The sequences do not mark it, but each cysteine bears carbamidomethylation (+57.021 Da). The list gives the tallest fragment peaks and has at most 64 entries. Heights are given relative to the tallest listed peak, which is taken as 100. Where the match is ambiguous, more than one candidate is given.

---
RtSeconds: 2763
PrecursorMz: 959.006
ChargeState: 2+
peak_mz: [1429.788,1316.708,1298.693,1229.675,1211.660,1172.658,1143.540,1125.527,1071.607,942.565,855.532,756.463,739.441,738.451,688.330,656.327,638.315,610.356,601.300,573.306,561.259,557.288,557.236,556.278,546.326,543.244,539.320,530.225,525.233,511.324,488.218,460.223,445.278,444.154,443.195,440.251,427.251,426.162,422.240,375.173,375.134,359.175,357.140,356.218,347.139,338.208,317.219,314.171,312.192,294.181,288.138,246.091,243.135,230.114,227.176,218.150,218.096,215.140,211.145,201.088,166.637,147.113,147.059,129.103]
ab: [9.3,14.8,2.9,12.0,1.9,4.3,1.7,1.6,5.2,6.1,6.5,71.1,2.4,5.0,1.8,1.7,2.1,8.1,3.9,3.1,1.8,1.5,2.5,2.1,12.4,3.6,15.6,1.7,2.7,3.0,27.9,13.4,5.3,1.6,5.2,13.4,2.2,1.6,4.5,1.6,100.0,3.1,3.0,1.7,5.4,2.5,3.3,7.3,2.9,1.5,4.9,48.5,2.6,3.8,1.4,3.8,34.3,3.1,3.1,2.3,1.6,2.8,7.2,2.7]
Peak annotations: 147.11 y1, 218.15 y2, 317.22 y3, 445.28 y4, 546.33 y5, 756.46 y7, 855.53 y8, 942.57 y9, 1071.61 y10, 1172.66 y11, 1229.68 y12, 1316.71 y13, 1429.79 y14, 246.09 b2, 375.13 b3, 488.22 b4, 601.30 b5, 688.33 b6, 129.10 y1-H2O, 738.45 y7-H2O, 739.44 y7-NH3, 1211.66 y12-H2O, 1298.69 y13-H2O, 1143.54 b11-H2O, 147.06 a1, 218.10 a2, 347.14 a3, 460.22 a4, 573.31 a5, 201.09 internal AE, 211.15 internal PL, 215.14 internal LT, 227.18 internal IL, 230.11 internal TQ, 243.14 internal EI, 294.18 internal PLT-H2O, 312.19 internal PLT, 314.17 internal AEI, 338.21 internal EIL-H2O, 356.22 internal EIL, 440.25 internal PLTQ, 539.32 internal PLTQV, 610.36 internal PLTQVA
Call: [Carbamyl]-MAEILSGTESVPLTQVAK (firm, 99%)
Modified residues: carbamylation on the N-terminus; Matched intensity: 90%; Bond coverage: 15 of 17; Protein match: Titin (TTN, Q8WZ42); Organism: Homo sapiens; Precursor neutral mass: 1915.997 Da

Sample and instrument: Source species: Homo sapiens. Protease used: trypsin. MS/MS fragmentation: HCD.